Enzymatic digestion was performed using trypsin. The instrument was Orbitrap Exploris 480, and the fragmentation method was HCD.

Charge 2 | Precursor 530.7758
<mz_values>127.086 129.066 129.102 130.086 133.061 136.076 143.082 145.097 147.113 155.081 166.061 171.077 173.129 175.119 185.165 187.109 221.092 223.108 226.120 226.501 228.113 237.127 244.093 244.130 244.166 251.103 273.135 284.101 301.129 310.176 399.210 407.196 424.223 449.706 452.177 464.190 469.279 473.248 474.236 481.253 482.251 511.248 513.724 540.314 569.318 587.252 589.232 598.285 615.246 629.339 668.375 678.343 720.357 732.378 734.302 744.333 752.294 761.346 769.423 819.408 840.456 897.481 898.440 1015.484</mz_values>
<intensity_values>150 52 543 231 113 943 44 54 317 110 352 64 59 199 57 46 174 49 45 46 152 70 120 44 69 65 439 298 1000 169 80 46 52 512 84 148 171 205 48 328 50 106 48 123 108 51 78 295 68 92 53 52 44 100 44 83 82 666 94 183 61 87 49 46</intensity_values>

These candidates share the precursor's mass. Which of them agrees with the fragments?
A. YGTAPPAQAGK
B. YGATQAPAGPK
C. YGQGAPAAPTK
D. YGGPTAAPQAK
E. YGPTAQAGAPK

Option B: YGATQAPAGPK.

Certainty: 0.99
Ion assignments: 129.102 y1-H2O, 130.086 y1-NH3, 136.076 imm Y, 147.113 y1, 221.092 b2, 226.120 int PAG, 244.166 y2, 469.279 y5, 540.314 y6, 668.375 y7, 769.423 y8, 840.456 y9, 897.481 y10